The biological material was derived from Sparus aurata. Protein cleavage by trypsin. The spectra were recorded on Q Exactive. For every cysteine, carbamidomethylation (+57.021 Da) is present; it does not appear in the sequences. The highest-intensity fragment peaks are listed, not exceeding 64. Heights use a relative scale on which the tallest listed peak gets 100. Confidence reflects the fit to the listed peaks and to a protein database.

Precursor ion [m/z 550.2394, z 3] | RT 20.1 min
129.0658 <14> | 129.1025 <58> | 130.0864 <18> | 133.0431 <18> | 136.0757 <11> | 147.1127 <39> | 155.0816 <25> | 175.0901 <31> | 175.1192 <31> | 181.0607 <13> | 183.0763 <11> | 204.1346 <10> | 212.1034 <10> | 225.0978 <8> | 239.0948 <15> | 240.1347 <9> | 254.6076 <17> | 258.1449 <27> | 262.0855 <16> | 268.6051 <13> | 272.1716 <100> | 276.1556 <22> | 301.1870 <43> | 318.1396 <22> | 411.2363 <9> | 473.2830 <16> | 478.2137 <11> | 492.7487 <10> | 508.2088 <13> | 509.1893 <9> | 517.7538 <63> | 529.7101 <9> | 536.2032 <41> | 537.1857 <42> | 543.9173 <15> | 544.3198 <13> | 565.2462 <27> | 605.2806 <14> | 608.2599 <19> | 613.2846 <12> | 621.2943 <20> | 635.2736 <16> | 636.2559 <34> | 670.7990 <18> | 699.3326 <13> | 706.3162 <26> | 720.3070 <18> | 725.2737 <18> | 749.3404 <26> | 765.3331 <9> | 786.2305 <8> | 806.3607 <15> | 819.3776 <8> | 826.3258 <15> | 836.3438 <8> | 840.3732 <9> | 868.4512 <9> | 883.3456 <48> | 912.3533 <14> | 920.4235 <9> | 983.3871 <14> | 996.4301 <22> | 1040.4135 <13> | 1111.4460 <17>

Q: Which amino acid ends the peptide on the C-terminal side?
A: Lysine [K].

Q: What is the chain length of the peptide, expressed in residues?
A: It contains 15 residues.

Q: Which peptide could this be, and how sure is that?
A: QAGCHVIGTCSSDEK (firm, 99%)

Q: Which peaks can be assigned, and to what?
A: 129.1025: y_1-H2O; 130.0864: y_1-NH3; 133.0431: immonium C(cam); 147.1127: y_1; 183.0763: b_2-NH3; 258.1449: y_2-H2O; 268.6051: b_5-H2O++; 276.1556: y_2; 318.1396: b_6-H2O++; 478.2137: y_4; 536.2032: b_5-H2O; 537.1857: b_5-NH3; 565.2462: y_5; 635.2736: b_6-H2O; 636.2559: b_6-NH3; 725.2737: y_6; 749.3404: b_7-NH3; 806.3607: b_8-NH3; 826.3258: y_7; 883.3456: y_8; 996.4301: y_9

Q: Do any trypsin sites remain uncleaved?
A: None present.

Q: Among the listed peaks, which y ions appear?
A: y1, y2, y4, y5, y6, y7, y8 and y9.

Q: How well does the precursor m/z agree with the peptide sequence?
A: The calculated m/z comes out at 550.2400, for an error of -1.1 ppm.

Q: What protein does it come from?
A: 15-oxoprostaglandin 13-reductase (PTGR3, A0A671WLQ8), residues 220 to 234.